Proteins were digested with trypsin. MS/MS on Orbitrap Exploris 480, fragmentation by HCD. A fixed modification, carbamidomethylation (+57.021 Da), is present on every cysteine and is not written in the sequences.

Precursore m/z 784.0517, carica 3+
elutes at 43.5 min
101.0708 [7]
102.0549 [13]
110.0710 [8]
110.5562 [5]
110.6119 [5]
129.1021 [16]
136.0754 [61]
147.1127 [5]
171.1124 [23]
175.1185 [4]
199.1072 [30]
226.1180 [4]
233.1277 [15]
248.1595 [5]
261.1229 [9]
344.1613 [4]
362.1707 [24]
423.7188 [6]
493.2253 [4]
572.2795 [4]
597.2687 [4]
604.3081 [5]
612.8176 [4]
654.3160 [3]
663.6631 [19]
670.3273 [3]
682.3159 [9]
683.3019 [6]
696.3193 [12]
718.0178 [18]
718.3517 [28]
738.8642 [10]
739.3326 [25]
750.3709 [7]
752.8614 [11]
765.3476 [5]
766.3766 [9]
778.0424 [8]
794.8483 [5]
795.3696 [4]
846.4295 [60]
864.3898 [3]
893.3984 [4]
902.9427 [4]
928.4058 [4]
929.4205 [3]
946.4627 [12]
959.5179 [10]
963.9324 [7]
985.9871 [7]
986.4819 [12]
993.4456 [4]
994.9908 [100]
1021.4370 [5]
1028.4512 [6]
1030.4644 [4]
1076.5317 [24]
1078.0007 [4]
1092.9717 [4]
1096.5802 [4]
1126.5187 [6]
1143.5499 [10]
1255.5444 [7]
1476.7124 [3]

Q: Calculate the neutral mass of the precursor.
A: Using (m/z − 1.00728) × 3, the mass is 2349.133 Da.

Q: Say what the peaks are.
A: 147.1127 [y_1], 248.1595 [y_2], 846.4295 [y_8], 423.7188 [y_8²⁺], 959.5179 [y_9], 1096.5802 [y_10], 612.8176 [y_11²⁺], 670.3273 [y_12²⁺], 1476.7124 [y_13], 738.8642 [y_13²⁺], 902.9427 [y_16²⁺], 946.4627 [y_17²⁺], 994.9908 [y_18²⁺], 663.6631 [y_18³⁺], 1076.5317 [y_19²⁺], 718.0178 [y_19³⁺], 750.3709 [y_20³⁺], 199.1072 [b_2], 362.1707 [b_3], 1126.5187 [b_10], 696.3193 [b_12²⁺], 752.8614 [b_13²⁺], 129.1021 [y_1-H2O], 604.3081 [y_11-NH3²⁺], 985.9871 [y_18-H2O²⁺], 986.4819 [y_18-NH3²⁺], 344.1613 [b_3-H2O], 171.1124 [a_2], 778.0424 [p-H2O³⁺], 226.1180 [internal-PQ], 233.1277 [internal-PY-CO], 261.1229 [internal-PY], 101.0708 [Imm-Q], 110.0710 [Imm-H], 136.0754 [Imm-Y], 718.3517 [y_19³⁺ 13C]

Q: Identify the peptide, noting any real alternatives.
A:
* TPYPSTNIHDQHLPQQSSATK (prob. 99%)